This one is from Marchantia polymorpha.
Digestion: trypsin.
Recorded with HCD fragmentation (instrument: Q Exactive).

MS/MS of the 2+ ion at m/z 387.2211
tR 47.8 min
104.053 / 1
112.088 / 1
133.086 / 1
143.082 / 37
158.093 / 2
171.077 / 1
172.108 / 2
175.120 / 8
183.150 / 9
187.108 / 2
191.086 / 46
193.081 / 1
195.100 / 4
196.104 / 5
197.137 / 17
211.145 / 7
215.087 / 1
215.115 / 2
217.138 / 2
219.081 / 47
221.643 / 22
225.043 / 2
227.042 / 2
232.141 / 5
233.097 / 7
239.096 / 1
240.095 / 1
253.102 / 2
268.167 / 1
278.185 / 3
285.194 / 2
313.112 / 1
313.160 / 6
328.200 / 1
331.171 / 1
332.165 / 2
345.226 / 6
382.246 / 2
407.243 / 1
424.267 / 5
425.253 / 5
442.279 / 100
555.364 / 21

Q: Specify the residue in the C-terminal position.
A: It is arginine (R).

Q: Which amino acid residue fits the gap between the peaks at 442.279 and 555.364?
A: Observed difference: 113.085. Matching residue: leucine or isoleucine (L/I). Residue mass: 113.084.

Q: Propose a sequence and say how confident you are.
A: SMIPIGR (secure, 98%)

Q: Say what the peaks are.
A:
| m/z | ion |
|---|---|
| 104.053 | imm M |
| 112.088 | imm R-NH3 |
| 158.093 | y1-NH3+ |
| 175.120 | y1+ |
| 183.150 | IP-CO internal |
| 191.086 | a2+ |
| 211.145 | IP internal |
| 215.115 | y2-NH3+ |
| 219.081 | b2+ |
| 221.643 | y4++ |
| 232.141 | y2+ |
| 268.167 | PIG internal |
| 278.185 | y5++ |
| 328.200 | y3-NH3+ |
| 332.165 | b3+ |
| 345.226 | y3+ |
| 424.267 | y4-H2O+ |
| 425.253 | y4-NH3+ |
| 442.279 | y4+ |
| 555.364 | y5+ |

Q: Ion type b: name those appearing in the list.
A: b2 and b3.

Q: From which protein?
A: ATP synthase subunit alpha, chloroplastic (atpA, P06283), residues 156 to 162.

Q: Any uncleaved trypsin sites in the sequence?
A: None.

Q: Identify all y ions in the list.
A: y1, y2, y3, y4 and y5.